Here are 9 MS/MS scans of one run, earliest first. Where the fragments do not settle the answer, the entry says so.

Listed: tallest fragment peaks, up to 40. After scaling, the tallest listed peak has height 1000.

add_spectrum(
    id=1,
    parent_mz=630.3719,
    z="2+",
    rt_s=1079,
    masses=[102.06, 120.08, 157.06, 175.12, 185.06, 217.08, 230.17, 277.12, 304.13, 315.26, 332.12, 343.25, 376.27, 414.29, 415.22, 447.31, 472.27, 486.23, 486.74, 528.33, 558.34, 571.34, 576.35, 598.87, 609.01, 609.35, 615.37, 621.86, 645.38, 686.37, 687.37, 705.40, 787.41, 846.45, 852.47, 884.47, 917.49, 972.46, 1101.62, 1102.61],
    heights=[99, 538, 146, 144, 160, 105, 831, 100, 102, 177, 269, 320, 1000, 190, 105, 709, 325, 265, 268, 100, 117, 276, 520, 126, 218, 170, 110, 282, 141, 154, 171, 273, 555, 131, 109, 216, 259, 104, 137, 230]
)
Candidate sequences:
* (+229.16)-IANSGPDK(+229.16) (98%)
Assigned peaks: [(376.27, "y1"), (645.38, "y4"), (846.45, "y6"), (917.49, "y7"), (343.25, "b1"), (414.29, "b2"), (528.33, "b3"), (615.37, "b4"), (884.47, "b7"), (315.26, "a1"), (621.86, "precursor-NH3++"), (230.17, "whole tag")]

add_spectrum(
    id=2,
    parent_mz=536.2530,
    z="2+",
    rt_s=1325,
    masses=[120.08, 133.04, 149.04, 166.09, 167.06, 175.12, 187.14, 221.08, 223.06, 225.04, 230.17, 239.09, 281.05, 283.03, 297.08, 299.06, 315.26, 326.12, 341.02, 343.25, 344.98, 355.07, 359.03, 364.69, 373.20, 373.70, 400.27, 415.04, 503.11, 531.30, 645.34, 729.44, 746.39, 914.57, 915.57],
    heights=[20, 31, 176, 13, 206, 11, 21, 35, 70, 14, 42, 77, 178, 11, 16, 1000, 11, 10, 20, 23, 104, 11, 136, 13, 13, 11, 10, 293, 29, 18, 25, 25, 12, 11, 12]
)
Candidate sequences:
* (+229.16)-ETANTC(+57.02)F (65%)
Assigned peaks: [(166.09, "y1"), (326.12, "y2"), (531.30, "b3"), (645.34, "b4"), (746.39, "b5"), (120.08, "Imm-F"), (133.04, "Imm-C(cam)"), (230.17, "whole tag")]

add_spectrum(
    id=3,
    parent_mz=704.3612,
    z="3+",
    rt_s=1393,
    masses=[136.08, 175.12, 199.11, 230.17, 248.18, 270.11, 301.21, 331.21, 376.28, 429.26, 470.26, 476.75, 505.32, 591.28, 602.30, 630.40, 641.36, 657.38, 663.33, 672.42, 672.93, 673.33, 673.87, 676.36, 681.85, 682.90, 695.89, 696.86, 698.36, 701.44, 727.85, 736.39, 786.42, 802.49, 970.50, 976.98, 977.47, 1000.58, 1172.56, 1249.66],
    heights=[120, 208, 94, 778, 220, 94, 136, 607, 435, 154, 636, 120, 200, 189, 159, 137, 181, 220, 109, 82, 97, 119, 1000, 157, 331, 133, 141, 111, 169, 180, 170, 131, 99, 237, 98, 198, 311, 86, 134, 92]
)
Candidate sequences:
* (+229.16)-AQIDETT(-18.01)SDYDREK(+229.16) (30%)
* (+229.16)-AQIDET(-18.01)TSDYDREK(+229.16) (30%)
* (+229.16)-AQIDETTSD(-18.01)YDREK(+229.16) (15%)
* (+229.16)-AQIDETTS(-18.01)DYDREK(+229.16) (15%)
Assigned peaks (first sequence): [(376.28, "y1"), (505.32, "y2"), (331.21, "y3++"), (470.26, "y5++"), (663.33, "y9++"), (727.85, "y10++"), (301.21, "b1"), (429.26, "b2"), (657.38, "b4"), (786.42, "b5"), (970.50, "b7"), (1172.56, "b9"), (698.36, "precursor-H2O+++"), (136.08, "Imm-Y"), (230.17, "whole tag")]

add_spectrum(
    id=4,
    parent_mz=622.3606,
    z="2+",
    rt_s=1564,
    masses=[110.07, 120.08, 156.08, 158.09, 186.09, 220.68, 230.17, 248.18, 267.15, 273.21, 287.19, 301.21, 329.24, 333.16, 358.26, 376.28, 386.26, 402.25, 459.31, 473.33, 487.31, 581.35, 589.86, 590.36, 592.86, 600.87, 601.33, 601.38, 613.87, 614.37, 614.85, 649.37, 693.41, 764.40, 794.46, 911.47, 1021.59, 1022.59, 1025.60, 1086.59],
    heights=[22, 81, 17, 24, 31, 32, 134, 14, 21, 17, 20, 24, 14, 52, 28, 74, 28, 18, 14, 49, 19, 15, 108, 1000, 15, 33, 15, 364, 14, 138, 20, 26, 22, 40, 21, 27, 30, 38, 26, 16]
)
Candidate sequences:
* (+229.16)-GVTFSM(+15.99)K(+229.16) (25%)
Assigned peaks: [(376.28, "y1"), (287.19, "b1"), (386.26, "b2"), (487.31, "b3"), (693.41, "y4-CH4SO"), (794.46, "y5-CH4SO"), (358.26, "a2"), (459.31, "a3"), (590.36, "precursor-CH4SO++"), (120.08, "Imm-F"), (230.17, "whole tag")]

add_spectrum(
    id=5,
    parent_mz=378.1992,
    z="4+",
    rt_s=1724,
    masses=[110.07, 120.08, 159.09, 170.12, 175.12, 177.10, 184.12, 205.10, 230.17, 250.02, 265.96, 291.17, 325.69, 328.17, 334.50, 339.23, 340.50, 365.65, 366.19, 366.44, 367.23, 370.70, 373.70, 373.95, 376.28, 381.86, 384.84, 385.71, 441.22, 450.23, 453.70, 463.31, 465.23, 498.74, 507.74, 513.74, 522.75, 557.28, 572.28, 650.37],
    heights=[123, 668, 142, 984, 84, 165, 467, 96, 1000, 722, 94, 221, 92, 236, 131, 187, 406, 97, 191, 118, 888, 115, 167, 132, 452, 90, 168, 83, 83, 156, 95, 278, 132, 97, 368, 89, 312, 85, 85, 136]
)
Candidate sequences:
* (+229.16)-HVDEWISK(+229.16) with a calcium ion in place of two protons (+37.947 Da) (unlocalised) (90%)
Assigned peaks: [(376.28, "y1"), (463.31, "y2"), (465.23, "y5++"), (522.75, "y6++"), (572.28, "y7++"), (367.23, "b1"), (184.12, "b1++"), (291.17, "b3++"), (513.74, "y6-H2O++"), (365.65, "b4-H2O++"), (339.23, "a1"), (373.70, "precursor-H2O++++"), (110.07, "Imm-H"), (159.09, "Imm-W"), (230.17, "whole tag"), (373.95, "precursor-H2O++++ isotope")]

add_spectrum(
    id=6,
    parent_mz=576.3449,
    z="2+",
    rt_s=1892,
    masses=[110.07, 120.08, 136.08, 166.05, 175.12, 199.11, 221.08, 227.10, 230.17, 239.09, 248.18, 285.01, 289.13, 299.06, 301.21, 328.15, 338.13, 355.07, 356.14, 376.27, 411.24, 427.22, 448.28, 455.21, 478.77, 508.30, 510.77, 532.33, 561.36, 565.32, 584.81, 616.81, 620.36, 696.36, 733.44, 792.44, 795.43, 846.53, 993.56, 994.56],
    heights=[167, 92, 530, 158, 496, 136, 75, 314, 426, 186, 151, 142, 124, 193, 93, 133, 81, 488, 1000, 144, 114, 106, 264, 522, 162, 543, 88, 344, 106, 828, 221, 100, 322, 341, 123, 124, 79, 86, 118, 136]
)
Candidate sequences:
* K(+229.16)FDLIMR (35%)
* (+229.16)-KFDLIMR (5%)
Assigned peaks (first sequence): [(175.12, "y1"), (532.33, "y4"), (620.36, "b3"), (733.44, "b4"), (846.53, "b5"), (289.13, "y2-NH3"), (120.08, "Imm-F"), (230.17, "whole tag")]

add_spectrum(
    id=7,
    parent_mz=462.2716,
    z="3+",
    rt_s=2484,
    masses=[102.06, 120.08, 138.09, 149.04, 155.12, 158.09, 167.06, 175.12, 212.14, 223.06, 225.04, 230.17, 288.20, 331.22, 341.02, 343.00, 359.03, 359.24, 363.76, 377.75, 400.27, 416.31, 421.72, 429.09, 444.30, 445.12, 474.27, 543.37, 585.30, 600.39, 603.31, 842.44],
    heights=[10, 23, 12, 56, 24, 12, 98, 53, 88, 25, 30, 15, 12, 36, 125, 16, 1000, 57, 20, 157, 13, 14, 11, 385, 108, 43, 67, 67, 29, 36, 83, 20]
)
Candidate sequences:
* (+229.16)-TLVGT(-18.01)VEDAIR (85%)
Assigned peaks: [(175.12, "y1"), (288.20, "y2"), (359.24, "y3"), (474.27, "y4"), (603.31, "y5"), (842.44, "y8"), (421.72, "y8++"), (331.22, "b1"), (444.30, "b2"), (543.37, "b3"), (600.39, "b4"), (158.09, "y1-NH3"), (585.30, "y5-H2O"), (416.31, "a2"), (102.06, "Imm-E"), (230.17, "whole tag")]

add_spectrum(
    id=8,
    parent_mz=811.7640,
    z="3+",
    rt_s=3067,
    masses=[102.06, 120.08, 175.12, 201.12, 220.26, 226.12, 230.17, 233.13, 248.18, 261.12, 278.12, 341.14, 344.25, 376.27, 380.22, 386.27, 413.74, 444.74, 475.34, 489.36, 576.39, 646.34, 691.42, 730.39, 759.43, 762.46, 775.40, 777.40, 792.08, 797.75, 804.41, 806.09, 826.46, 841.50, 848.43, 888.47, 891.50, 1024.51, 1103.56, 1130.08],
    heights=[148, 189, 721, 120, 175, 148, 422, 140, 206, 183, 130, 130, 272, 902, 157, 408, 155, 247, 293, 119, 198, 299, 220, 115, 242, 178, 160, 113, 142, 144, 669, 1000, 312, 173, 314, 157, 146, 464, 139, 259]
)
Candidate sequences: no reliable match

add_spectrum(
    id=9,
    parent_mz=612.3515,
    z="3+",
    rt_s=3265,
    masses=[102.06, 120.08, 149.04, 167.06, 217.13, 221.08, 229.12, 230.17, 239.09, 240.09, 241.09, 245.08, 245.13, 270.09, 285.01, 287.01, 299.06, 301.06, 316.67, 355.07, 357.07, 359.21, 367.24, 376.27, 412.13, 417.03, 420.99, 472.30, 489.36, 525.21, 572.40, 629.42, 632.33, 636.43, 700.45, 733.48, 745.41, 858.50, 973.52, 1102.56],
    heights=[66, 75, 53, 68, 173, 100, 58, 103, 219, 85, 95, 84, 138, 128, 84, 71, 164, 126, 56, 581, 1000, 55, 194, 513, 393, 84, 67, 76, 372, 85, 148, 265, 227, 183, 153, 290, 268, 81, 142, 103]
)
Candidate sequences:
* (+229.16)-EIC(+57.02)LLDQ(+0.98)PFIK(+229.16) (99%)
Assigned peaks: [(376.27, "y1"), (489.36, "y2"), (636.43, "y3"), (733.48, "y4"), (367.24, "y4++"), (359.21, "b1"), (472.30, "b2"), (632.33, "b3"), (745.41, "b4"), (858.50, "b5"), (973.52, "b6"), (1102.56, "b7"), (102.06, "Imm-E"), (120.08, "Imm-F"), (230.17, "whole tag")]

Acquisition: The sample comes from Oceanidesulfovibrio marinus. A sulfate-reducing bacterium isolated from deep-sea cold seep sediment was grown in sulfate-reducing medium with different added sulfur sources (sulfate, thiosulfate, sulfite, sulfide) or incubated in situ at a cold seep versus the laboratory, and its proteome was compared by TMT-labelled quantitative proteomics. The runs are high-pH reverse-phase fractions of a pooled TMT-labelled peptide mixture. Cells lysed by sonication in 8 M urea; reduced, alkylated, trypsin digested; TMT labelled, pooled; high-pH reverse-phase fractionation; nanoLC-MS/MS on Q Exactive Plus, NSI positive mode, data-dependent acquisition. The sample: run type: fraction series; strain: CS1; material: cells. Protease used: trypsin. Spectra were acquired by HCD fragmentation; the instrument was Q Exactive Plus.